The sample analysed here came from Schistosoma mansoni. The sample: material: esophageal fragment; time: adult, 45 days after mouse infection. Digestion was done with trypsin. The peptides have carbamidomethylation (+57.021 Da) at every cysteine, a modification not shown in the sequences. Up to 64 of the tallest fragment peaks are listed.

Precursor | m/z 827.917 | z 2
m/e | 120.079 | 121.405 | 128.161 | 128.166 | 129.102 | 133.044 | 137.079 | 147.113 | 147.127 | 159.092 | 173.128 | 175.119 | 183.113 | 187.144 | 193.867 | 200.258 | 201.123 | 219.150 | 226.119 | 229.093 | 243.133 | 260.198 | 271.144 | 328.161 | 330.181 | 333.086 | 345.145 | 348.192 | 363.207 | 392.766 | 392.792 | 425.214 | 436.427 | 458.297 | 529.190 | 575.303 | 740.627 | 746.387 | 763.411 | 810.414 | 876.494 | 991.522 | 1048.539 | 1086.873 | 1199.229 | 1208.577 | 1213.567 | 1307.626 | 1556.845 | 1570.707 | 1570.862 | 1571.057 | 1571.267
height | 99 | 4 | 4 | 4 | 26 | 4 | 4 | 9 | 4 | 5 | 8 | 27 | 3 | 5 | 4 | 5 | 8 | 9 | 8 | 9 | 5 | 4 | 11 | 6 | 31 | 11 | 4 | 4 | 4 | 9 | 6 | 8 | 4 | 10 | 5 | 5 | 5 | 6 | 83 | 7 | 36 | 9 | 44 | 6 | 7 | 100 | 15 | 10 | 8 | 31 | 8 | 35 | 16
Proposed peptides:
- LSFVCGDIPQISYR | near certain
Calculated mass: 1653.8185 Da; Cleavages seen: 9 of 13; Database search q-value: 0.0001; Order not fixed by the main ion series: L1-S2, P9-I11, S12-Y13
Identified fragments: y_10 at 1208.577 | Imm-F at 120.079 | y_6 at 763.411 | y_9 at 1048.539 | y_7 at 876.494 | b_3-H2O at 330.181 | y_1 at 175.119 | internal CGD at 333.086 | y_8 at 991.522 | internal PQ at 226.119 | a_2 at 173.128 | y_3 at 425.214 | b_2 at 201.123 | y_6-NH3 at 746.387 | b_3 at 348.192 | Imm-C(cam) at 133.044 | b_2-H2O at 183.113